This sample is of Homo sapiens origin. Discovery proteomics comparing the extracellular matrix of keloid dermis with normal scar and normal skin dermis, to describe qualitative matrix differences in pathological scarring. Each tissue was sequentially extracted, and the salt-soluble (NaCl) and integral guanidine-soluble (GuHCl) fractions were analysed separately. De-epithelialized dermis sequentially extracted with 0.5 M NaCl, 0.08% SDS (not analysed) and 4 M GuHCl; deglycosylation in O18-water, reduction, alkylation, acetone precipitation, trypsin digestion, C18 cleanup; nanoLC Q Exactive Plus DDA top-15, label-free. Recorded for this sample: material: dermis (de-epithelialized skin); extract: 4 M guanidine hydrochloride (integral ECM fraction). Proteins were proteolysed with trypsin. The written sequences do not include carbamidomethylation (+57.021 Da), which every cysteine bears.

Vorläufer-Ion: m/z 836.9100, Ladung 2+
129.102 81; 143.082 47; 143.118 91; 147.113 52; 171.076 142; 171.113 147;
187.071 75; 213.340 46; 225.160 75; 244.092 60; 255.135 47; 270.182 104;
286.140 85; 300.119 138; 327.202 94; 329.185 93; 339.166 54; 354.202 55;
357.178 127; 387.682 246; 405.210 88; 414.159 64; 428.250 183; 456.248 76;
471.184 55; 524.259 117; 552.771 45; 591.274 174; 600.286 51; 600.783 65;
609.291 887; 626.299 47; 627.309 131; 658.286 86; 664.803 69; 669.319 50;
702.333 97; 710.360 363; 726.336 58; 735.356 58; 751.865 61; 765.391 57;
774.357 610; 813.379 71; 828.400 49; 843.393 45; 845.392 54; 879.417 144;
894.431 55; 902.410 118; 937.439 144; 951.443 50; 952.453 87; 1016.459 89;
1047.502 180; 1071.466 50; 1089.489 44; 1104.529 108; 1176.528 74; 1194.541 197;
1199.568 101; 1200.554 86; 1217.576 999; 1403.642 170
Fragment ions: no ion series assigned
Sequence: no reliable match